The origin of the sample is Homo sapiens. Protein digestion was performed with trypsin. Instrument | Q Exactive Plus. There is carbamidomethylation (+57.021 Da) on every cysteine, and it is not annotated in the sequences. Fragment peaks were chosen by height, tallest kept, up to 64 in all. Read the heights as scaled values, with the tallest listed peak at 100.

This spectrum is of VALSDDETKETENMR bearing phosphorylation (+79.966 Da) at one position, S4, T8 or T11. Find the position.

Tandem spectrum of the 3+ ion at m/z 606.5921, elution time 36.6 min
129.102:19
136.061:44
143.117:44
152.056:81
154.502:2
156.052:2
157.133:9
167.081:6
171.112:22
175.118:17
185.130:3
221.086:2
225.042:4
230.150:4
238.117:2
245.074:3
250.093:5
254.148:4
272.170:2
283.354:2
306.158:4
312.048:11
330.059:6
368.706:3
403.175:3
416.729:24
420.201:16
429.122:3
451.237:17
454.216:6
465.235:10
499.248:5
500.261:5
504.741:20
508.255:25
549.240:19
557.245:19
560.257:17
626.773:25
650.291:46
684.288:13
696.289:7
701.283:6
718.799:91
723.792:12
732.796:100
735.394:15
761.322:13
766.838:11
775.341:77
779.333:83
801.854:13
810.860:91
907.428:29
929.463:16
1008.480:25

The answer is S4, corresponding to VALS[Phospho]DDETKETENMR. y8++ at 504.741, y10++ at 626.773 and y8 at 1008.480 will fit S4 but will not fit T8. The ion evidence from y5 at 650.291, y6 at 779.333 and y7 at 907.428 matches a modified S4 and not a modification on T11.

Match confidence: secure
What each peak is: 718.799 y12-H3PO4++, 810.860 y14-H3PO4++, 779.333 y6, 775.341 y13-H3PO4++, 650.291 y5, 143.117 a2, 907.428 y7, 626.773 y10++, 1008.480 y8, 171.112 b2, 504.741 y8++, 549.240 y4, 175.118 y1, 560.257 y9-H2O++, 420.201 y3, 684.288 y11++, 761.322 y6-H2O, 454.216 y7++, 306.158 y2, 230.150 internal-TK, 403.175 y3-NH3, 245.074 internal-DE